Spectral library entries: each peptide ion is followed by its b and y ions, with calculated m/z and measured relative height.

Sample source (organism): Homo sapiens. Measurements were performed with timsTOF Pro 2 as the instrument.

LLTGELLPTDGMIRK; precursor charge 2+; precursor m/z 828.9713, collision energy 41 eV
328.223 48 b3
385.245 8 b4
514.287 65 b5
604.360 21 y5
627.371 100 b6
719.387 8 y6
740.455 19 b7
820.435 8 y7
917.487 77 y8
938.556 8 b9
1030.571 17 y9
1053.583 8 b10
1143.655 8 y10
1272.698 8 y11
1329.719 19 y12
1430.767 8 y13

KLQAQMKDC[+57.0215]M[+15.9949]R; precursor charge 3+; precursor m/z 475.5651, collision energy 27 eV
370.245 30 b3
441.282 29 b4
482.185 29 y3
492.707 100 y7(2+)
528.225 86 y8(2+)
569.341 16 b5
592.254 33 y9(2+)
597.212 66 y4
648.797 59 y10(2+)
700.381 36 b6
725.307 32 y5
856.347 62 y6
984.406 26 y7
1055.443 32 y8

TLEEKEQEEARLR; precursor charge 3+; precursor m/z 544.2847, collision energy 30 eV
215.139 24 b2
258.174 82 y4(2+)
444.304 45 y3
451.246 10 y7(2+)
494.235 26 b8(2+)
515.341 26 y4
515.767 58 y8(2+)
579.815 80 y9(2+)
644.336 59 y10(2+)
708.857 100 y11(2+)
765.400 53 y12(2+)
901.485 58 y7
1030.528 10 y8

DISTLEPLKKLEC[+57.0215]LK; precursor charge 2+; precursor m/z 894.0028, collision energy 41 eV
229.118 85 b2
260.197 100 y2
316.150 39 b3
417.198 68 b4
420.228 17 y3
530.282 17 b5
549.270 47 y4
659.325 98 b6
662.354 86 y5
756.377 69 b7
790.449 90 y6
918.544 22 y7
1128.681 95 y9
1257.724 56 y10
1367.778 36 b12
1370.808 20 y11
1640.893 69 b14

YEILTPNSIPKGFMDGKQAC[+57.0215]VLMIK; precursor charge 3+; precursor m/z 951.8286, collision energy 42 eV
293.113 43 b2
391.237 12 y3
406.197 100 b3
519.281 12 b4
574.320 13 y10(2+)
603.390 12 y5
620.329 39 b5
911.972 24 y16(2+)
1117.578 34 y20(2+)
1224.644 48 y22(2+)
1597.790 52 y14

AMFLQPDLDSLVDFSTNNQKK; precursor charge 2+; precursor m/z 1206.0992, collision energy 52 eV
350.153 55 b3
463.237 42 b4
517.309 29 y4
591.296 14 b5
631.352 100 y5
966.500 14 y8
1081.527 35 y9
1231.603 29 b11
1330.671 16 b12
1495.739 14 y13

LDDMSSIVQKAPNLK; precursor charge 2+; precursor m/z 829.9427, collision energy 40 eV
344.145 100 b3
374.240 34 y3
471.293 85 y4
542.330 63 y5
562.218 54 b5
649.250 60 b6
670.425 95 y6
762.334 43 b7
798.483 45 y7
861.402 17 b8
897.552 68 y8
989.461 31 b9
1010.636 63 y9
1097.668 18 y10
1184.700 17 y11
1188.593 37 b11
1315.740 37 y12
1430.767 17 y13
1545.794 15 y14